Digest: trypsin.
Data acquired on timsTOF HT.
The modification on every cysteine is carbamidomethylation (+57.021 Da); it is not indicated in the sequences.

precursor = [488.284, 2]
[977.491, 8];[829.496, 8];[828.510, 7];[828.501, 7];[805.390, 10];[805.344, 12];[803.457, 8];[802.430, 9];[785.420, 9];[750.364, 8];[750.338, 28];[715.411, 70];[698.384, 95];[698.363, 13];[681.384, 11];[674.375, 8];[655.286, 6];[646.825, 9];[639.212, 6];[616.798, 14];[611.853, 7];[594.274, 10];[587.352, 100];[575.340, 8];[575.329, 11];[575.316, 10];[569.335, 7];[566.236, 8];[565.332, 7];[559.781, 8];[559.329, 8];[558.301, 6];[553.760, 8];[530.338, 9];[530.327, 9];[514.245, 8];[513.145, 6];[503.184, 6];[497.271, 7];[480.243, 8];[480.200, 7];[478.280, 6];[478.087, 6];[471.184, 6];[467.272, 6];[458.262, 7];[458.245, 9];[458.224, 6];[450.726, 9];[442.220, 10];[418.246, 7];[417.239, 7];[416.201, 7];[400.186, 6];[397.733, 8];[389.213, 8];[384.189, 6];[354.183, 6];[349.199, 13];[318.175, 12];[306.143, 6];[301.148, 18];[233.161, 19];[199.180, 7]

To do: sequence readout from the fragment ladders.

The precursor sits at m/z 488.284 with charge 2+, so the neutral mass is 974.553 Da.

Beginning at water plus a proton (19.018), read the y ions from the C-terminus:
y(n) 318.175: +299.157 = a gap, perhaps L/I + W
y(n) 417.239: +99.064 = V
y(n) 530.327: +113.088 = L/I
y(n) 587.352: +57.025 = G
y(n) 715.411: +128.059 = Q
y(n) 828.501: +113.090 = L/I
Final y -> MH+: 147.06 = F

Reading the b ions from the N-terminus, with a proton (1.007) as the start:
b(n) 389.213: +388.206 = a gap, left open
b(n) 559.329: +170.116 = a gap, perhaps A + V, or G + L/I

Reading, N- to C-terminus: FLQGLV[299.157] (unresolved stretches are given as masses). L stands for leucine or isoleucine, which have the same mass.

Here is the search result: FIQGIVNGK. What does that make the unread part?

The gap of 299.157 is NGK, calculated 299.159.
The peptide's calculated mass is 974.555 Da.

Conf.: secure
Fragment ions: 233.161 -> a2+ | 301.148 -> y3-NH3+ | 318.175 -> y3+ | 389.213 -> b3+ | 417.239 -> y4+ | 530.327 -> y5+ | 559.329 -> b5+ | 587.352 -> y6+ | 698.384 -> y7-NH3+ | 715.411 -> y7+ | 828.501 -> y8+